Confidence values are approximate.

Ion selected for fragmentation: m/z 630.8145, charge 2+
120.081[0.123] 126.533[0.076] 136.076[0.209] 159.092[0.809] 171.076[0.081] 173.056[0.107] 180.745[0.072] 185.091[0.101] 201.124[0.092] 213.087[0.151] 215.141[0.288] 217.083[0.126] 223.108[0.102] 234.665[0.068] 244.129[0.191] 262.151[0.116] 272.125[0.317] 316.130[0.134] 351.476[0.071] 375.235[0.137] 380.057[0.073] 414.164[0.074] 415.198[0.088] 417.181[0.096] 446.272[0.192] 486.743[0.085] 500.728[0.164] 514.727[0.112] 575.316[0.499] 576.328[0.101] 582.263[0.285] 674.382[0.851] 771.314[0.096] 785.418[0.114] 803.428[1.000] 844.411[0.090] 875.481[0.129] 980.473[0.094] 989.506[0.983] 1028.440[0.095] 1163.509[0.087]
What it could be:
  DGVWEVEALSR, 0.99
PTMs: none | Error: -0.1 ppm | Share of listed intensity explained: 66% | Bonds covered: 8 of 10 | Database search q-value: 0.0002 | Order not shown by the fragments: D1-G2, S10-R11
Peak annotations: {"y7": 803.43, "y8": 989.51, "y6": 674.38, "W immonium": 159.09, "y5": 575.32, "b3": 272.13, "y4": 446.27, "a3": 244.13, "y3": 375.24, "int(WE)": 316.13, "y2": 262.15, "y7-H2O": 785.42, "b2": 173.06, "int(LS)": 201.12, "int(VWE)": 415.20, "y8-NH3²⁺": 486.74}

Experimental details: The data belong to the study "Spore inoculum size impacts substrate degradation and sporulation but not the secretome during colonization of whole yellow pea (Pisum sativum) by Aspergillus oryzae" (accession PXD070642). The study's record names Lathyrus oleraceus and Aspergillus oryzae RIB40. Sample conditions: material: aqueous extract of colonized pea; time: 7 days; medium: whole yellow pea (solid-state fermentation). The digest was prepared with trypsin. The data come from Orbitrap Exploris 480.